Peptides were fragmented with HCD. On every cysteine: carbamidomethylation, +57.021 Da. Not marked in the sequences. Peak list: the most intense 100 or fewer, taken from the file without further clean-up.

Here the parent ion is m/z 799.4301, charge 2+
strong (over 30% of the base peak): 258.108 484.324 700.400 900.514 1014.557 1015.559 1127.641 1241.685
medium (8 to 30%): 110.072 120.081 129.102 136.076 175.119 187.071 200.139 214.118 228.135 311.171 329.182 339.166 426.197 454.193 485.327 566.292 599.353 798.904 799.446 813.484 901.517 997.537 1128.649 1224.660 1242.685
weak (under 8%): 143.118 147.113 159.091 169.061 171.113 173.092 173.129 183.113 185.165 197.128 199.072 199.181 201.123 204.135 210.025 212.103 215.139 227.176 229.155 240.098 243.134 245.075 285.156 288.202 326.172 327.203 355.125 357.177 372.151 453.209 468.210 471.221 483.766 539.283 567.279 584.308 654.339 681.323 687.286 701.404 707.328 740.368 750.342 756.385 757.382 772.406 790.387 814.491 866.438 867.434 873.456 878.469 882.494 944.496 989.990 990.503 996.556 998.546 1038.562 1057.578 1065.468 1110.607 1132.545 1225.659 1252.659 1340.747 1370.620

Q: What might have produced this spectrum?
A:
#1 EGAVNLNSITDPVLR | high

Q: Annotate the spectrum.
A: 484.324 is y4, 1014.557 is y9, 1241.685 is y11, 900.514 is y8, 700.400 is y6, 258.108 is b3, 1127.641 is y10, 1015.559 is y9 iso1, 1242.685 is y11 iso1, 813.484 is y7, 175.119 is y1, 454.193 is b5-NH3, 485.327 is y4 iso1, 228.135 is NL internal, 997.537 is y9-NH3, 901.517 is y8 iso1, 1128.649 is y10 iso1, 187.071 is b2, 200.139 is NL-CO internal, 566.292 is b6-H2O, 599.353 is y5, 339.166 is b4-H2O, 1224.660 is y11-NH3, 214.118 is VN internal, 329.182 is a4, 357.177 is b4, 240.098 is b3-H2O, 143.118 is AV-CO internal, 584.308 is b6, 814.491 is y7 iso1, 201.123 is SI internal, 288.202 is y2, 701.404 is y6 iso1, 453.209 is b5-H2O, 567.279 is b6-NH3, 1340.747 is y12, 1110.607 is y10-NH3, 998.546 is y9-NH3 iso1, 169.061 is b2-H2O, 173.129 is SI-CO internal, 471.221 is b5, 1225.659 is y11-NH3 iso1, 327.203 is VNL internal, 285.156 is AVN internal, 171.113 is AV internal, 183.113 is SI-H2O internal, 215.139 is IT internal, 681.323 is b7-NH3, 996.556 is y9-H2O, 197.128 is PV internal

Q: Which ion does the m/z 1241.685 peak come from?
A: m/z 1241.685 is labelled y11, which refers to the last 11 residues (NLNSITDPVLR), charge 1+.